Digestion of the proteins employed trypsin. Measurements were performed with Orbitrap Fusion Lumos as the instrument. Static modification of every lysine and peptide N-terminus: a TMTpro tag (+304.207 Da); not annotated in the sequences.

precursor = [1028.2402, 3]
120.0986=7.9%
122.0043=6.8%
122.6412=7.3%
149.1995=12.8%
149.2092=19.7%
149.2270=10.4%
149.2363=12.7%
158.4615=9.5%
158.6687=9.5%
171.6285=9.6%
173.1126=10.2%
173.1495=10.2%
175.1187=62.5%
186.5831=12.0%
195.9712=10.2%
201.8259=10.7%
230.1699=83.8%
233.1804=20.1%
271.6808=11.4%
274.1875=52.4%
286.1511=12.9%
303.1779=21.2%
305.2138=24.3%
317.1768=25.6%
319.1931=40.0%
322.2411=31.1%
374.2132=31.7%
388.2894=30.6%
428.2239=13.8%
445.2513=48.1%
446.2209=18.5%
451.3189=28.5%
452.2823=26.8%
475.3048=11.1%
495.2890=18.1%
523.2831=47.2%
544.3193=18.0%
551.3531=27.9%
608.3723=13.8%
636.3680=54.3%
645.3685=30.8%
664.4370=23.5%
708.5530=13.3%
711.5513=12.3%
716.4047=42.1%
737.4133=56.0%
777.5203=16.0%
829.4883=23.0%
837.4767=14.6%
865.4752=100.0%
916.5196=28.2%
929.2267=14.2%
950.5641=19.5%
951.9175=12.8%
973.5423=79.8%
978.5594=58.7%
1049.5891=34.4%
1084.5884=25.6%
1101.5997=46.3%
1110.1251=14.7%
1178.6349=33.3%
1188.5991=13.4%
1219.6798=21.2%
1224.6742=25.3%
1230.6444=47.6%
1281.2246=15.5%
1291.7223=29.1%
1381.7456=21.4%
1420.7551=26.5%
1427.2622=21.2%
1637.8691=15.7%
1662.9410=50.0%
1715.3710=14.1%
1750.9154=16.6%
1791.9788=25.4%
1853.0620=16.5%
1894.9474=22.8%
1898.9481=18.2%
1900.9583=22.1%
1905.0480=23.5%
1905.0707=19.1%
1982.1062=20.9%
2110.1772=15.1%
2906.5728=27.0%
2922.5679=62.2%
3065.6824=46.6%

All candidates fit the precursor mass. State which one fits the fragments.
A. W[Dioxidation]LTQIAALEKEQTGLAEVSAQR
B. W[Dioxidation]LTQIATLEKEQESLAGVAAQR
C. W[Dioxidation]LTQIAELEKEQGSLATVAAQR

Answer: C
A count of matched b and y ions gives 9 for A, 11 for B and 28 for C.

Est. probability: 0.90
Peaks accounted for: y1 (175.1187), y2-17 (286.1511), y2 (303.1779), cleaved tag (305.2138), y3 (374.2132), y4-17 (428.2239), y4 (445.2513), a1 (495.2890), b1 (523.2831), y5 (544.3193), a2 (608.3723), b2 (636.3680), y6 (645.3685), y7 (716.4047), b3 (737.4133), y8 (829.4883), a4 (837.4767), b4 (865.4752), y9 (916.5196), a5 (950.5641), y10 (973.5423), b5 (978.5594), b6 (1049.5891), y11 (1101.5997), b7 (1178.6349), b16^2+ (1219.6798), y12 (1230.6444), b8 (1291.7223), b9 (1420.7551), y13 (1662.9410), y14 (1791.9788), b10 (1853.0620), y15 (1905.0707), b11 (1982.1062), b12 (2110.1772)